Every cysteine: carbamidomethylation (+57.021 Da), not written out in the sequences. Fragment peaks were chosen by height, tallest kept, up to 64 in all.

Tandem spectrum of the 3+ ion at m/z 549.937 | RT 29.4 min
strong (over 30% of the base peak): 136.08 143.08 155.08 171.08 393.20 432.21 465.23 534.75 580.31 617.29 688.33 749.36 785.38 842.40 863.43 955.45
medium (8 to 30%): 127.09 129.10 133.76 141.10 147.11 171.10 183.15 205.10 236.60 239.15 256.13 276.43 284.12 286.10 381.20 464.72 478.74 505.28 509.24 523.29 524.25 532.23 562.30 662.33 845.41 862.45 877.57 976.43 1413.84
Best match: GPTGPIGP[Oxidation]P[Oxidation]GPAGQP[Oxidation]GDK
Confidence in the match: 75%
Labelled peaks:
- 432.21: y4
- 393.20: y8²⁺
- 863.43: b10
- 171.08: internal-GP[Oxidation]
- 688.33: y7
- 580.31: b7
- 785.38: y8
- 955.45: y10
- 143.08: internal-GP[Oxidation]-CO
- 155.08: b2
- 534.75: y11²⁺
- 617.29: y6
- 842.40: y9
- 127.09: a2
- 129.10: y1-H2O
- 845.41: b10-H2O
- 256.13: b3
- 147.11: y1
- 286.10: internal-P[Oxidation]GD
- 523.29: b6
- 505.28: b6-H2O
- 562.30: b7-H2O
- 509.24: internal-P[Oxidation]P[Oxidation]GPAG
- 524.25: internal-P[Oxidation]GPAGQ

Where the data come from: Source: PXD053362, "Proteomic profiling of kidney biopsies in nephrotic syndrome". organism=Homo sapiens. Kidney biopsies from children and adults with idiopathic nephrotic syndrome, classified as minimal change disease or focal segmental glomerulosclerosis across three age groups, were laser-microdissected into glomeruli and tubulointerstitium and analysed by label-free proteomics. The aim was to find proteomic patterns related to histological pattern and age. Proteins were subjected to digestion with trypsin. For these measurements the instrument was Orbitrap Exploris 480 and fragmentation was done by HCD.